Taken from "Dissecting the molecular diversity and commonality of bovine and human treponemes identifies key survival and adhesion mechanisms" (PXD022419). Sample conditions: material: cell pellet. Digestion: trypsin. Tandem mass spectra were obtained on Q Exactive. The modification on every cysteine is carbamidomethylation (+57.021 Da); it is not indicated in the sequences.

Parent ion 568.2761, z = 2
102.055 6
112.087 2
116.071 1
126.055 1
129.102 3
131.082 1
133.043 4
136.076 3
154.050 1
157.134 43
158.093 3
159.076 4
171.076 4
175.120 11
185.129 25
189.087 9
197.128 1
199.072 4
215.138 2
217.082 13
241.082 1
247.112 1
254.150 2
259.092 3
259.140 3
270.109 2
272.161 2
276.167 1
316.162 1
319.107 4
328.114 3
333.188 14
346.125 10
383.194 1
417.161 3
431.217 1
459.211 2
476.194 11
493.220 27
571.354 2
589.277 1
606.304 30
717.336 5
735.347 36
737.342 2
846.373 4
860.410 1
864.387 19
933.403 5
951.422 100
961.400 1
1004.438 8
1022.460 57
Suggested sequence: IASEEICGTR
How sure: 99%
Close rivals: none
Theoretical neutral mass: 1134.5339 Da
Mass error: +3.3 ppm
Intensity explained: 93%
Bonds covered: 9 of 9
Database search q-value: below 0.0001
Precursor neutral mass: 1134.538 Da
Order not fixed by the main ion series: none
Peak assignments: 951.42 -> y8 | 1022.46 -> y9 | 157.13 -> a2 | 735.35 -> y6 | 606.30 -> y5 | 493.22 -> y4 | 185.13 -> b2 | 864.39 -> y7 | 333.19 -> y3 | 217.08 -> int(SE) | 476.19 -> y4-NH3 | 175.12 -> y1 | 346.13 -> int(SEE) | 189.09 -> int(SE-CO) | 102.06 -> Imm-E | 933.40 -> y8-H2O | 717.34 -> y6-H2O | 159.08 -> int(AS) | 319.11 -> int(CGT) | 846.37 -> y7-H2O | 199.07 -> int(SE-H2O) | 133.04 -> Imm-C(cam) | 328.11 -> int(SEE-H2O) | 259.09 -> int(EE) | 417.16 -> int(ASEE) | 158.09 -> y1-NH3 | 259.14 -> y2-NH3 | 272.16 -> b3 | 112.09 -> Imm-R-NH3 | 254.15 -> b3-H2O | 459.21 -> int(SEEI) | 316.16 -> y3-NH3 | 241.08 -> int(EE-H2O) | 276.17 -> y2 | 589.28 -> y5-NH3 | 131.08 -> int(AS-CO) | 383.19 -> b4-H2O